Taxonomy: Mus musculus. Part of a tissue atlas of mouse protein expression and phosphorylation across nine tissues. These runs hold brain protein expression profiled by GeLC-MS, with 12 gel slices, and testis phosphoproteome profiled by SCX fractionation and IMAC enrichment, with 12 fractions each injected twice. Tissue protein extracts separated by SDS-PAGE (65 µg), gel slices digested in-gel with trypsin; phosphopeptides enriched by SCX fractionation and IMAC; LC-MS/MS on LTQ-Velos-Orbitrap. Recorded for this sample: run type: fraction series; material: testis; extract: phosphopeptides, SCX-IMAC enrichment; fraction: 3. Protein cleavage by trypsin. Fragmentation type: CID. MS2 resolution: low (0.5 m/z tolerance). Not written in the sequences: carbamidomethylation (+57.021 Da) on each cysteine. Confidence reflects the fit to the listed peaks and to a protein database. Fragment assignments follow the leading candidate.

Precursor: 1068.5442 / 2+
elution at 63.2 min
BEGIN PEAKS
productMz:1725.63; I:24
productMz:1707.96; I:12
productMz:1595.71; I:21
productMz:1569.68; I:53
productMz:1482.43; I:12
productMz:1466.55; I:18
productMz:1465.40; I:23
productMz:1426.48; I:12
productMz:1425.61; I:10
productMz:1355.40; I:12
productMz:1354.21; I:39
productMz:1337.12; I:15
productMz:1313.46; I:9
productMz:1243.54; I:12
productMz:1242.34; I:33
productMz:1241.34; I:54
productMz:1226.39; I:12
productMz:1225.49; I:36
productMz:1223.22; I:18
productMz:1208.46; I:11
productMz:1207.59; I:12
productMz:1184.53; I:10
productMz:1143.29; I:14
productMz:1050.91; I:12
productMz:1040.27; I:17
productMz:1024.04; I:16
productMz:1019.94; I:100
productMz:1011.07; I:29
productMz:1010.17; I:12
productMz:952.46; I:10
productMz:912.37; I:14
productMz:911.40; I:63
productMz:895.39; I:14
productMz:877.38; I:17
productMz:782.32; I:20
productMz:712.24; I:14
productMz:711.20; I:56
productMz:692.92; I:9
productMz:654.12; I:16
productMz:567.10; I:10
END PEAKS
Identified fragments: 567.10 y5, 711.20 y7 +GS, 911.40 y9 +SL, 1184.53 y11 +CI, 1241.34 y12 +G, 1354.21 y13 +L, 1482.43 y14 +Q, 1595.71 y15 +L, 1040.27 y20^2, 782.32 b8, 895.39 b9 +L, 952.46 b10 +G, 1225.49 b12 +CI, 1425.61 b14 +SL, 1569.68 b16 +GS, 1725.63 b18 +GV, 1143.29 y12-98, 692.92 y14-98^2, 877.38 b9-18, 1207.59 b12-18, 654.12 y6 or b7, 1019.94 prec-98^2, 712.24 y7 13C, 912.37 y9 13C, 1226.39 b12 13C, 1242.34 y12 13C, 1355.40 y13 13C
Match: GVGDVLLQLGCISLGSGVS[Phospho]PK (0.95)
Cleavages seen: 10 of 20; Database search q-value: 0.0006; From protein: Enkurin domain-containing protein 1 (Enkd1, Q7TSV9); Location: 73-93; Protein's organism: Mus musculus; Precursor neutral mass: 2135.074 Da; Stretches of unproven order: V2-L6, C11-I12, S13-L14, G15-S16, G17-V18, S19-K21